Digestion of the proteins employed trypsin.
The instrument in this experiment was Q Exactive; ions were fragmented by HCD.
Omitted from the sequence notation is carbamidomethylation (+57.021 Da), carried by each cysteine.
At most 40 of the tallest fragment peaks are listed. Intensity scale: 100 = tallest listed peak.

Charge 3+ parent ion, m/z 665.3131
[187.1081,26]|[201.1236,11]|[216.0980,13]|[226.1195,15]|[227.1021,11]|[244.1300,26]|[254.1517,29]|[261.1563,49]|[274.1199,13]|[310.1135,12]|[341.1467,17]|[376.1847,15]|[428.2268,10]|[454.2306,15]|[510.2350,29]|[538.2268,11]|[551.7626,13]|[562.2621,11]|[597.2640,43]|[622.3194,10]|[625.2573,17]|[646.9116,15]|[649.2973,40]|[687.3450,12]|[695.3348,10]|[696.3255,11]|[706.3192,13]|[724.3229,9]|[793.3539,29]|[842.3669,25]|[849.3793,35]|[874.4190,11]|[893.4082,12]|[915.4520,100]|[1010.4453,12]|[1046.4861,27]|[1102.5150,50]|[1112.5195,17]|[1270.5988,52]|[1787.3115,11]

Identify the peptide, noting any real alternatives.
VSDLDGHPAPGVAESWDNK (99%)

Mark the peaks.
187.1081 is b_2 | 226.1195 is internal APG | 244.1300 is y_2-NH3 | 254.1517 is internal PGV | 261.1563 is y_2 | 274.1199 is internal SW | 310.1135 is internal DGH | 376.1847 is y_3 | 454.2306 is internal PGVAE | 551.7626 is y_10 2+ | 562.2621 is y_4 | 649.2973 is y_5 | 695.3348 is y_13-H2O 2+ | 706.3192 is b_7-H2O | 724.3229 is b_7 | 849.3793 is y_7 | 874.4190 is b_9-H2O | 1046.4861 is b_11 | 1102.5150 is y_10 | 1270.5988 is y_12